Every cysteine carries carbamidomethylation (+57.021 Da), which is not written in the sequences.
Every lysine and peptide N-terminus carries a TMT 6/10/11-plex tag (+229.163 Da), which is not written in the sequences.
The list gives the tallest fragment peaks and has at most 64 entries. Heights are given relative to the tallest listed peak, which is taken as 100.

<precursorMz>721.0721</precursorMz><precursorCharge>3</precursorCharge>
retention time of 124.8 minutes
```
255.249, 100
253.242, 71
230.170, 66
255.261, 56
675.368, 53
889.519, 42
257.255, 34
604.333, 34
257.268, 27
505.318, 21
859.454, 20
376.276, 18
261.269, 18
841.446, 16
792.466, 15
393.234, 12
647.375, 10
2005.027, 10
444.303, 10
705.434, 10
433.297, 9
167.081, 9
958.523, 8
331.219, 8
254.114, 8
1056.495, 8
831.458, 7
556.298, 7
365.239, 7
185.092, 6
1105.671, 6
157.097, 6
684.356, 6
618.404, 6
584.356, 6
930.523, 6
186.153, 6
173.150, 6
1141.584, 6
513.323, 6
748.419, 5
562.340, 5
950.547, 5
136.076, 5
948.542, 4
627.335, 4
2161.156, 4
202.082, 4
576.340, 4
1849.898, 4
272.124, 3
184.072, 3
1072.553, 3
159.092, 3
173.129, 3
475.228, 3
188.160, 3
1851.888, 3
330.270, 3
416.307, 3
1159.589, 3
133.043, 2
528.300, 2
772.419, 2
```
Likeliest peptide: TICAPSVNSLPSSIEK - almost certain, 99%
Mods: only the fixed ones; Elemental formula: C88[13C]8H163N21[15N]2O30S; Monoisotopic mass: 2160.1866 Da; Mass error: +3.6 ppm; Matched intensity: 44%; Bond coverage: 14 of 15; Protein match: Complement C3-like (A0A3Q2EAS2); Protein positions: 1146-1161; Neutral mass: 2160.194 Da; Residues the ladder does not order: N8-S9
Fragment assignments: 133.043: immonium C(cam); 230.170: tag ion; 254.114: internal PSS-H2O; 272.124: internal PSS; 331.219: b1; 376.276: y1; 416.307: a2; 444.303: b2; 505.318: y2; 576.340: a3; 604.333: b3; 618.404: y3; 647.375: a4; 675.368: b4; 705.434: y4; 772.419: b5; 792.466: y5; 831.458: a6; 841.446: b6-H2O; 859.454: b6; 889.519: y6; 930.523: a7; 958.523: b7; 1141.584: b9-H2O; 1159.589: b9
Looks chimeric with: YYAGWADKWEGK, 3+, precursor 721.06. Ions: 433.297: y2; 556.298: b2; 562.340: y3; 627.335: b3; 684.356: b4; 748.419: y4; 1056.495: b7; 1105.671: y5

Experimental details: The sample was taken from Cyprinodon variegatus. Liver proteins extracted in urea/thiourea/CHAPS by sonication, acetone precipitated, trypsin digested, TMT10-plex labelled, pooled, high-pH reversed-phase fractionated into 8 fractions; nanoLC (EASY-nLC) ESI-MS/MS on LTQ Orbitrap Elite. The digestion used trypsin. The measurements were made on LTQ Orbitrap Elite.